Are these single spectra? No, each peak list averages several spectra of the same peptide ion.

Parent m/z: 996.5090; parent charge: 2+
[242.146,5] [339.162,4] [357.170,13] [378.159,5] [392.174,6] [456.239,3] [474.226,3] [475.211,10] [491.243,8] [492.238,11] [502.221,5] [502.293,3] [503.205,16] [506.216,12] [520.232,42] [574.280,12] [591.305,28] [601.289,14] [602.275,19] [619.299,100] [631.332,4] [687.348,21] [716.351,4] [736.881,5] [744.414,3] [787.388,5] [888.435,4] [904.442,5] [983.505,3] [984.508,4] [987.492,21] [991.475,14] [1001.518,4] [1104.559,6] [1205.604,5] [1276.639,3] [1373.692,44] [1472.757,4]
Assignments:
242.146: b2
339.162: b3-H2O
357.170: b3
378.159: internal DYV
392.174: internal LDY
474.226: internal ISC[+57.0215]L
475.211: internal DYVP
491.243: internal LDYV
492.238: a4
502.221: b4-H2O
502.293: y4
503.205: b4-NH3
520.232: b4
591.305: a5
601.289: b5-H2O
602.275: b5-NH3
619.299: b5
631.332: y5
687.348: y12++
716.351: b6
736.881: y13++
744.414: y6
787.388: b7
888.435: b8
904.442: y7
983.505: b9-H2O
984.508: b9-H2O M+1
987.492: parent-H2O++
991.475: y8
1001.518: b9
1104.559: y9
1205.604: y10
1276.639: y11
1373.692: y12
1472.757: y13
Leading candidate: QLDYVPATISC[+57.0215]LEEVVR (0.99)
Molecular formula: C87H142N22O29S
Monoisotopic mass: 1991.0034 Da
Explained intensity: 94%
Bond coverage: 12 of 16
Order taken from the database: Q1-L2, E14-R17

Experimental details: Taxonomy: Zea mays. Fragmentation = CID.